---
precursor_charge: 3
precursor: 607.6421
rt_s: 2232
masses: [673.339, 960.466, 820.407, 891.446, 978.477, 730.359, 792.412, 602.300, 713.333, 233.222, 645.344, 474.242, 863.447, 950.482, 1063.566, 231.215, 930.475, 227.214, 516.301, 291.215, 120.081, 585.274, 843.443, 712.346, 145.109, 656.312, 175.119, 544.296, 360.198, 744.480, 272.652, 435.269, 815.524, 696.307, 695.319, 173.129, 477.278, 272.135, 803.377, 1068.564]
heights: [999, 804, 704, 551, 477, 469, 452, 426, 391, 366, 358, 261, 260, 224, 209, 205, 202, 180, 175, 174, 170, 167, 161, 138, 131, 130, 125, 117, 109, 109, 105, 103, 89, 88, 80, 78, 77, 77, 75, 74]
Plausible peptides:
  (itraq4)-RNEEFASLQQNANR [very high]
Modified residues: an iTRAQ 4-plex tag on the N-terminus
Formula: C72[13C]3H121N26[15N]O26
Error: -0.1 ppm
Residues the ladder does not order: R1-E3, A12-N13
Fragment matches:
  175.119 y1
  360.198 y3
  474.242 y4
  602.300 y5
  730.359 y6
  843.443 y7
  930.475 y8
  544.296 b3
  272.652 b3²⁺
  673.339 b4
  820.407 b5
  891.446 b6
  978.477 b7
  272.135 y2-NH3
  585.274 y5-NH3
  713.333 y6-NH3
  695.319 y12-NH3²⁺
  656.312 b4-NH3
  803.377 b5-NH3
  960.466 b7-H2O
  516.301 a3
  645.344 a4
  792.412 a5
  863.447 a6
  950.482 a7
  120.081 Imm-F
  145.109 whole tag

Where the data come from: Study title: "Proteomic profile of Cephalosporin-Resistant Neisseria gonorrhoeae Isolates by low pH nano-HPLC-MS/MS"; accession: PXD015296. This sample is of Neisseria gonorrhoeae origin. Conditions of this sample: material: cells; medium: GC agar; time: 20 h growth; extract: whole-cell lysate, tryptic peptides; itraq channels: reference strain ATCC 49226 (114) and three cephalosporin-resistant clinical isolates (115, 116, 117). The digestion used trypsin. Analysis was carried out on Q Exactive.